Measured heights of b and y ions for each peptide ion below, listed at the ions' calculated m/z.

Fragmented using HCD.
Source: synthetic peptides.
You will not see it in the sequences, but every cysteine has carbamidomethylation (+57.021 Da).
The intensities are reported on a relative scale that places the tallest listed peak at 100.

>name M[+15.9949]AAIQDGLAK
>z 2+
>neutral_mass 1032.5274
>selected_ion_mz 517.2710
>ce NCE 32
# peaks
147.113|20 y1
218.150|29 y2
219.080|100 b2
290.117|57 b3
316.174|1 y6++
331.234|5 y3
372.716|3 y7++
388.255|40 y4
403.201|5 b4
503.282|29 y5
631.341|43 y6
703.308|1 b7
744.425|50 y7
815.462|51 y8
886.499|16 y9
$$$$

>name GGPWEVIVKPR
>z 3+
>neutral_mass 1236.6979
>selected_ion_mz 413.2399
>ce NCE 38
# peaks
115.050|9 b2
175.119|29 y1
200.637|1 y3++
212.103|3 b3
250.171|4 y4++
272.172|75 y2
306.713|7 y5++
356.247|7 y6++
400.267|54 y3
420.769|3 y7++
499.335|100 y4
513.808|5 y8++
612.419|62 y5
711.488|55 y6
840.530|38 y7
1026.609|6 y8
$$$$

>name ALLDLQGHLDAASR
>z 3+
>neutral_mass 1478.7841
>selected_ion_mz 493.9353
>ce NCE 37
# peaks
175.119|14 y1
185.128|46 b2
262.151|7 y2
298.213|2 b3
333.188|10 y3
385.201|34 y7++
404.225|73 y4
413.239|2 b4
413.712|23 y8++
477.741|14 y9++
519.252|60 y5
534.283|20 y10++
591.797|28 y11++
632.336|72 y6
648.339|16 y12++
769.395|33 y7
826.417|100 y8
954.475|22 y9
1067.559|6 y10
1182.586|4 y11
$$$$

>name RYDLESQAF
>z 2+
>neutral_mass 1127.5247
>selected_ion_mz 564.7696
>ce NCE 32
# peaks
166.086|98 y1
237.123|37 y2
320.172|3 b2
339.166|13 b5++
365.182|2 y3
382.682|10 b6++
435.199|31 b3
446.712|2 b7++
482.230|7 b8++
548.283|55 b4
677.325|100 b5
694.341|1 y6
764.357|36 b6
892.416|97 b7
963.453|43 b8
$$$$

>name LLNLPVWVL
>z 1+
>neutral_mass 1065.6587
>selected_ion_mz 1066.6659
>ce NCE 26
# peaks
227.175|4 b2
341.218|50 b3
417.250|13 y3
454.302|28 b4
551.355|12 b5
613.371|100 y5
650.424|27 b6
726.455|19 y6
836.503|36 b7
840.498|5 y7
935.571|52 b8
$$$$

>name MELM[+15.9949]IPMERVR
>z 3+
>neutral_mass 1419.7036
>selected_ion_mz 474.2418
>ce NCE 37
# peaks
175.119|28 y1
215.648|5 y3++
261.090|34 b2
274.187|5 y2
280.169|2 y4++
345.689|2 y5++
374.174|5 b3
394.216|100 y6++
430.288|11 y3
450.758|35 y7++
524.276|18 y8++
559.331|4 y4
580.818|20 y9++
645.339|11 y10++
690.372|5 y5
787.424|63 y6
900.508|6 y7
$$$$

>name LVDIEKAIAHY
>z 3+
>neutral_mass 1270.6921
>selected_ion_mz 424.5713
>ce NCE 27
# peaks
182.081|4 y1
213.160|13 b2
319.140|13 y2
328.187|6 b3
351.700|3 y6++
390.177|10 y3
416.222|6 y7++
472.764|17 y8++
503.261|7 y4
530.277|100 y9++
574.298|19 y5
579.811|67 y10++
702.393|15 y6
769.445|3 b7
831.436|17 y7
944.520|3 y8
1059.547|1 y9
$$$$

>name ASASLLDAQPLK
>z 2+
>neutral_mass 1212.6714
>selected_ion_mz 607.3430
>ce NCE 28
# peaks
147.113|12 y1
159.076|20 b2
230.114|3 b3
260.197|3 y2
317.146|17 b4
357.250|71 y3
392.732|1 y7++
430.230|13 b5
449.274|4 y8++
485.308|7 y4
492.790|2 y9++
528.308|2 y10++
543.314|5 b6
556.345|26 y5
658.341|3 b7
671.372|71 y6
729.378|2 b8
784.456|100 y7
857.436|3 b9
897.540|30 y8
984.572|35 y9
1055.609|13 y10
1142.642|2 y11
$$$$

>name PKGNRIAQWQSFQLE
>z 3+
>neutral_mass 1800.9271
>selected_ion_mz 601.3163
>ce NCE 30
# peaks
148.060|72 y1
226.155|7 b2
261.145|62 y2
369.224|2 b7++
389.203|3 y3
433.254|6 b8++
526.293|10 b9++
553.320|2 b5
590.323|48 b10++
633.839|64 b11++
666.405|2 b6
707.373|54 b12++
737.442|4 b7
771.402|100 b13++
827.944|19 b14++
865.500|8 b8
1051.580|4 b9
1179.638|3 b10
1413.739|2 b12
$$$$

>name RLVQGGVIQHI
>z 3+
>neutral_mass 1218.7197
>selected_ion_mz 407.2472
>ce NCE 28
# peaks
132.102|4 y1
185.134|2 b3++
249.163|27 b4++
255.655|15 y4++
269.161|100 y2
270.192|35 b2
277.674|26 b5++
305.190|4 y5++
306.185|5 b6++
369.261|84 b3
397.219|29 y3
497.319|22 b4
510.303|70 y4
554.341|18 b5
609.372|12 y5
611.362|92 b6
666.393|13 y6
710.431|22 b7
723.415|27 y7
$$$$

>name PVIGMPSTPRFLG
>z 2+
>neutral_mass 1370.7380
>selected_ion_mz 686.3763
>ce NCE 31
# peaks
197.128|55 b2
310.213|13 b3
367.234|29 b4
437.743|9 y8++
498.274|12 b5
503.263|1 y9++
588.316|1 y11++
589.346|6 y5
690.393|2 y6
777.425|4 y7
874.478|100 y8
1005.519|8 y9
1062.540|36 y10
1175.624|32 y11
1274.693|3 y12
$$$$

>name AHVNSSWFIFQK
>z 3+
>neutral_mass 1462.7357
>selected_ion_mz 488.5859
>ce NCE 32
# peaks
147.113|37 y1
209.103|51 b2
275.171|34 y2
308.172|44 b3
341.700|4 y5++
422.240|100 y3
509.247|25 b5
535.324|66 y4
596.279|24 b6
682.392|79 y5
782.358|21 b7
868.472|18 y6
929.426|10 b8
$$$$

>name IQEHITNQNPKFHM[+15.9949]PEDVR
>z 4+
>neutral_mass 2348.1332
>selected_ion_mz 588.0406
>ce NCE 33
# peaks
175.119|9 y1
242.150|12 b2
274.187|100 y2
308.158|18 y5++
371.193|4 b3
381.676|5 y6++
389.214|7 y3
418.717|4 b7++
424.545|3 y10+++
450.206|1 y7++
482.746|5 b8++
508.251|12 b4
518.257|5 y4
523.740|6 y8++
529.939|6 b13+++
539.767|3 b9++
578.951|4 b14+++
588.294|32 b10++
615.310|69 y5
621.336|8 b5
636.314|17 y10++
660.323|8 y16+++
692.658|4 b17+++
693.335|7 y11++
703.337|5 y17+++
722.383|4 b6
725.875|4 b12++
757.364|3 y12++
762.345|7 y6
794.405|13 b13++
814.386|3 y13++
836.426|7 b7
864.910|8 y14++
867.923|1 b14++
899.404|5 y7
921.452|5 y15++
964.485|5 b8
1046.472|4 y8
1078.528|4 b9
$$$$